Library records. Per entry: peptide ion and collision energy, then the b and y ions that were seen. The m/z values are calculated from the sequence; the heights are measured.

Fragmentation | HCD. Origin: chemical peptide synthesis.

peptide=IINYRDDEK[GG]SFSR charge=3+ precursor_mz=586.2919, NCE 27
```
<peak mz="765.85" i="100"/> y11²⁺;
<peak mz="822.39" i="33"/> y12²⁺;
<peak mz="708.83" i="9"/> y10²⁺;
<peak mz="227.18" i="6"/> b2;
<peak mz="496.25" i="6"/> y4;
<peak mz="409.22" i="2"/> y3;
<peak mz="627.30" i="2"/> y9²⁺;
<peak mz="738.39" i="1"/> y5;
<peak mz="867.43" i="1"/> y6;
<peak mz="890.44" i="1"/> b7
```

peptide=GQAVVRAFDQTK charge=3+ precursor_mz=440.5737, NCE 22
```
<peak mz="567.82" i="100"/> y10²⁺;
<peak mz="532.30" i="21"/> y9²⁺;
<peak mz="186.09" i="15"/> b2;
<peak mz="482.76" i="10"/> y8²⁺;
<peak mz="257.12" i="4"/> b3;
<peak mz="433.23" i="3"/> y7²⁺;
<peak mz="376.22" i="2"/> y3
```

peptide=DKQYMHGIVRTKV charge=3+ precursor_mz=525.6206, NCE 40
```
<peak mz="772.50" i="100"/> y7;
<peak mz="455.29" i="54"/> y8²⁺;
<peak mz="909.56" i="28"/> y8;
<peak mz="602.40" i="24"/> y5;
<peak mz="244.13" i="18"/> b2;
<peak mz="715.48" i="16"/> y6;
<peak mz="118.09" i="11"/> y1;
<peak mz="372.19" i="11"/> b3;
<peak mz="503.33" i="11"/> y4;
<peak mz="520.81" i="9"/> y9²⁺;
<peak mz="1040.60" i="9"/> y9;
<peak mz="246.18" i="8"/> y2;
<peak mz="535.25" i="8"/> b4;
<peak mz="347.23" i="4"/> y3;
<peak mz="402.18" i="4"/> b6²⁺;
<peak mz="666.37" i="4"/> y11²⁺;
<peak mz="268.13" i="3"/> b4²⁺;
<peak mz="430.69" i="3"/> b7²⁺;
<peak mz="666.29" i="3"/> b5;
<peak mz="1203.67" i="3"/> y10;
<peak mz="386.76" i="1"/> y7²⁺
```

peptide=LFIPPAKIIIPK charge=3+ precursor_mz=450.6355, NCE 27
```
<peak mz="488.83" i="100"/> y9²⁺;
<peak mz="261.16" i="21"/> b2;
<peak mz="244.17" i="15"/> y2;
<peak mz="545.37" i="13"/> y10²⁺;
<peak mz="879.60" i="10"/> y8;
<peak mz="440.30" i="9"/> y8²⁺;
<peak mz="976.66" i="4"/> y9;
<peak mz="618.91" i="3"/> y11²⁺;
<peak mz="357.25" i="1"/> y3
```

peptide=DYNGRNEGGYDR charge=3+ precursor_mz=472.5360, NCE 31
```
<peak mz="569.26" i="100"/> y10²⁺;
<peak mz="512.23" i="30"/> y9²⁺;
<peak mz="567.25" i="15"/> y5;
<peak mz="175.12" i="13"/> y1;
<peak mz="510.23" i="6"/> y4;
<peak mz="279.10" i="5"/> b2;
<peak mz="290.15" i="4"/> y2;
<peak mz="453.21" i="4"/> y3;
<peak mz="963.39" i="4"/> b9;
<peak mz="810.34" i="3"/> y7;
<peak mz="483.72" i="2"/> y8²⁺;
<peak mz="650.79" i="2"/> y11²⁺;
<peak mz="696.29" i="2"/> y6;
<peak mz="849.35" i="2"/> b7
```